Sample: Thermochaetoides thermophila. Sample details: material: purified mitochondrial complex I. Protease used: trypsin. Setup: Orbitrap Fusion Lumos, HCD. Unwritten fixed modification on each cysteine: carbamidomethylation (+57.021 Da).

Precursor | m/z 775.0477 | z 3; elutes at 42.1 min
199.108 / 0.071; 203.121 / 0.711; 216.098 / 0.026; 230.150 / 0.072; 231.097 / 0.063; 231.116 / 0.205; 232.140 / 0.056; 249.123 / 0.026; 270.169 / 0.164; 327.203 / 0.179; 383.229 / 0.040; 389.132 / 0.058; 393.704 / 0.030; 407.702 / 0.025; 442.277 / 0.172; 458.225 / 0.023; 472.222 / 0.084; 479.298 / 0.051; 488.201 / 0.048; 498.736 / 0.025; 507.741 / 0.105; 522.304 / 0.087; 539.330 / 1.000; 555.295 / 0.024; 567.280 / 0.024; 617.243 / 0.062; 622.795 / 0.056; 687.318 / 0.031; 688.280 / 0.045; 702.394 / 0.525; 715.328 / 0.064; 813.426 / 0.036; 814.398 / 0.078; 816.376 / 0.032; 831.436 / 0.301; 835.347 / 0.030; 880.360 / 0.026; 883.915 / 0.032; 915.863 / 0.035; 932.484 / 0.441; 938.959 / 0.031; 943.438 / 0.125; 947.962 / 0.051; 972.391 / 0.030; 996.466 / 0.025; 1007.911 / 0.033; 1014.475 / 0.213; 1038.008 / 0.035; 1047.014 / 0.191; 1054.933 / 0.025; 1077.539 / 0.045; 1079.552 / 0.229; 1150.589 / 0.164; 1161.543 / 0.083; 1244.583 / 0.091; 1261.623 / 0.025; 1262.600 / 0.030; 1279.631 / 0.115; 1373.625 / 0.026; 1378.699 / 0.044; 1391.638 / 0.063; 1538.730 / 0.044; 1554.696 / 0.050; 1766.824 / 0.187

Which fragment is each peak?
232.14 [y2] | 442.28 [y4] | 539.33 [y5] | 270.17 [y5++] | 702.39 [y6] | 831.44 [y7] | 932.48 [y8] | 1079.55 [y9] | 1150.59 [y10] | 1279.63 [y11] | 1378.70 [y12] | 1538.73 [y13] | 1766.82 [y15] | 883.92 [y15++] | 947.96 [y16++] | 1047.01 [y18++] | 231.12 [b2] | 1244.58 [b11] | 622.80 [b11++] | 522.30 [y5-NH3] | 813.43 [y7-H2O] | 567.28 [y10-NH3++] | 1261.62 [y11-H2O] | 1262.60 [y11-NH3] | 938.96 [y16-H2O++] | 687.32 [b12-H2O++] | 203.12 [a2] | 199.11 [internal-PT] | 230.15 [internal-TK] | 231.10 [internal-TE] | 249.12 [internal-FT] | 327.20 [internal-PTK] | 389.13 [internal-PMC] | 488.20 [internal-PMCV] | 555.30 [internal-PTKPM] | 617.24 [internal-PMCVE] | 688.28 [internal-PMCVEA] | 715.33 [internal-PTKPMC]

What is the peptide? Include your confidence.
MVPTKPMCVEAFTEYPPLGR [firm, 99%]